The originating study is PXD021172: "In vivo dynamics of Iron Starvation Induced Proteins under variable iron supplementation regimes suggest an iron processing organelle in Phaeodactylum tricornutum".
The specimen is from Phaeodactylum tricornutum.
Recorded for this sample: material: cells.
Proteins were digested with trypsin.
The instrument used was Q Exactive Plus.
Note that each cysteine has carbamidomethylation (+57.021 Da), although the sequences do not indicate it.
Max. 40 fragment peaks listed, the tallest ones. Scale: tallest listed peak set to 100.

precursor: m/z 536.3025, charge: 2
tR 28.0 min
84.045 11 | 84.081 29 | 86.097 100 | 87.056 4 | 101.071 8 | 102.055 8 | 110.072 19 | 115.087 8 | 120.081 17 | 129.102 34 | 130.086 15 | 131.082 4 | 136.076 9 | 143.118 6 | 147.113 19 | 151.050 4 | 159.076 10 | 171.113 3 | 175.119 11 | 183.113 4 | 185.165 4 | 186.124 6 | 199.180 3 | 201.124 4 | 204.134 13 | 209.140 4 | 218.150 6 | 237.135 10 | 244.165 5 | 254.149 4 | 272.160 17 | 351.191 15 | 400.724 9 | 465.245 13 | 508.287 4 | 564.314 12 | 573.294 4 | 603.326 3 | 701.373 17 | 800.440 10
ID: TGIVHVNFGK
Assignment confidence: 99%
Molecular formula: C49H78N14O13
Calculated mass: 1070.5873 Da
Backbone bonds with an ion: 7 of 9
Labelled peaks:
147.11: y1
204.13: y2
465.25: y4
564.31: y5
701.37: y6
351.19: y6(2+)
800.44: y7
400.72: y7(2+)
159.08: b2
272.16: b3
508.29: b5
129.10: y1-H2O
130.09: y1-NH3
186.12: y2-H2O
254.15: b3-H2O
131.08: a2
244.17: a3
143.12: internal GI-CO
171.11: internal GI
209.14: internal VH-CO
237.14: internal VH
84.08: immonium K-NH3
86.10: immonium L/I
87.06: immonium N
110.07: immonium H
120.08: immonium F